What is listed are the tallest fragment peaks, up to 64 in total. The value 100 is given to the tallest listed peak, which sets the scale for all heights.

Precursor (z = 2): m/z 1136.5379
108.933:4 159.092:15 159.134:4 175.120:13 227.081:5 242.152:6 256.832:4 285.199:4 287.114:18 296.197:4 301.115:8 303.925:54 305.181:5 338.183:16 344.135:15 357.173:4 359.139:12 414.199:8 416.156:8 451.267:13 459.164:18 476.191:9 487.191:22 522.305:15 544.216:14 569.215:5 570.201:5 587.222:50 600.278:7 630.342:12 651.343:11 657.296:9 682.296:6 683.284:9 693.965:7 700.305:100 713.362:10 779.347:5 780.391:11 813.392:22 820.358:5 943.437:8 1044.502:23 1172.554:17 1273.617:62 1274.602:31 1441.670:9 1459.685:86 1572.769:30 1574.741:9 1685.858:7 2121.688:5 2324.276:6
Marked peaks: b6 (700.305) | y11 (1459.685) | y10 (1273.617) | b5 (587.222) | y12 (1572.769) | y8 (1044.502) | b7 (813.392) | int. WGDQ (487.191) | b2 (287.114) | b4 (459.164) | y9 (1172.554) | y2 (338.183) | y4 (522.305) | b3 (344.135) | Imm-W (159.092) | y3 (451.267) | y1 (175.120) | y6 (780.391) | y5 (651.343) | b6-NH3 (683.284) | y11-H2O (1441.670) | int. GDQ (301.115) | int. GDQL (414.199) | y13 (1685.858) | int. QL (242.152) | b6-H2O (682.296) | b5-H2O (569.215) | b5-NH3 (570.201)
Peptide: [Carbamyl]-GWGDQLIWTQTYEEALYR
Assignment confidence: 0.85
Close rivals: something unlisted, probability 0.15
PTMs: carbamylation on the N-terminus
Chemical formula: C104H146N26O32
Monoisotopic mass: 2271.0596 Da
Mass error: +0.7 ppm
Explained intensity: 72%
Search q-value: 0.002
Measured neutral mass: 2271.061 Da
Order not shown by the fragments: G1-W2, T11-Y12

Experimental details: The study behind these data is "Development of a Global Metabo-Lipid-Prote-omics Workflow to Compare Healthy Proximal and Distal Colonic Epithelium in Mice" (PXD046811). Taxonomy: Mus musculus. Proximal and distal colonic epithelium of healthy wild-type mice were compared using a combined metabolomics, lipidomics and proteomics workflow. Each colon region was sampled from four mice in three biopsies each. The proteomics data are label-free. Sample conditions: genotype: wild type; health: healthy. Proteins were proteolysed with trypsin. The spectra come from Q Exactive HF-X, and fragmentation was by HCD.